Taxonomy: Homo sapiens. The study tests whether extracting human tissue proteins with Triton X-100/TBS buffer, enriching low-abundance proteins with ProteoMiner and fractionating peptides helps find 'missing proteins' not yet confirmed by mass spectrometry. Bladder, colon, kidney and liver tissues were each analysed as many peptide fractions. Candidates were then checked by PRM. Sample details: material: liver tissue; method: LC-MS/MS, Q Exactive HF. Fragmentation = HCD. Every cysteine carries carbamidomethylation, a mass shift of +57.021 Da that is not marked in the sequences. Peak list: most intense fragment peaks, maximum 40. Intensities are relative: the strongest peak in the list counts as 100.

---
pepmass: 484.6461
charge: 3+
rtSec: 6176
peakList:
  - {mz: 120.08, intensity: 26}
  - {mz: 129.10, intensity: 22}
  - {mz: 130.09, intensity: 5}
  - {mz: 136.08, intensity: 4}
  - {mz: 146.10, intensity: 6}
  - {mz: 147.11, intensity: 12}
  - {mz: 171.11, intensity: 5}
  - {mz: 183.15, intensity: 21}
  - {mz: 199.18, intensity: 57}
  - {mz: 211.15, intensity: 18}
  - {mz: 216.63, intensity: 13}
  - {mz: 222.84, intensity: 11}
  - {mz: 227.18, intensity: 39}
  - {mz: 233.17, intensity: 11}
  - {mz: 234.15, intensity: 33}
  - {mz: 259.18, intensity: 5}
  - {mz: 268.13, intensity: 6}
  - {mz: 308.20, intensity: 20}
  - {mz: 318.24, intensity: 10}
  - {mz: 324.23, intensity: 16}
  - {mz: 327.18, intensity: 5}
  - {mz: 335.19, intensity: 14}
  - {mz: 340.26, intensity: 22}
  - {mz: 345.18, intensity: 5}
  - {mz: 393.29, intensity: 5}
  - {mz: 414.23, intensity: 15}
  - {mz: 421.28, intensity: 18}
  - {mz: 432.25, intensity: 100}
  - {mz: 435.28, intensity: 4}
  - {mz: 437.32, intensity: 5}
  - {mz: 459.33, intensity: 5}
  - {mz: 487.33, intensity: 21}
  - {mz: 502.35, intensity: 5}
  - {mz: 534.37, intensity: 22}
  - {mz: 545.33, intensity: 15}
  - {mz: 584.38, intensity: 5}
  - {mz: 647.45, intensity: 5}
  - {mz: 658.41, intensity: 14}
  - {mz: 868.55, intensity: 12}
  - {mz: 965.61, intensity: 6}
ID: IILFPPLLIPTSK - confident
Chemical formula: C73H122N14O16
Theoretical neutral mass: 1450.9163 Da
Error: +0.1 ppm
Matched intensity: 86%
Protein: ATP synthase F(0) complex subunit a (MT-ATP6, P00846)
Protein positions: 23-35
Explained peaks: 120.08 Imm-F | 129.10 y1-H2O+ | 130.09 y1-NH3+ | 147.11 y1+ | 183.15 internal-PL-CO | 199.18 a2+ | 211.15 internal-PL | 216.63 y4++ | 227.18 b2+ | 234.15 y2+ | 308.20 internal-PPL | 324.23 internal-PLL | 335.19 y3+ | 340.26 b3+ | 414.23 y4-H2O+ | 421.28 internal-PPLL | 432.25 y4+ | 437.32 internal-PLLI | 459.33 a4+ | 487.33 b4+ | 534.37 internal-PPLLI | 545.33 y5+ | 584.38 b5+ | 658.41 y6+ | 868.55 y8+ | 965.61 y9+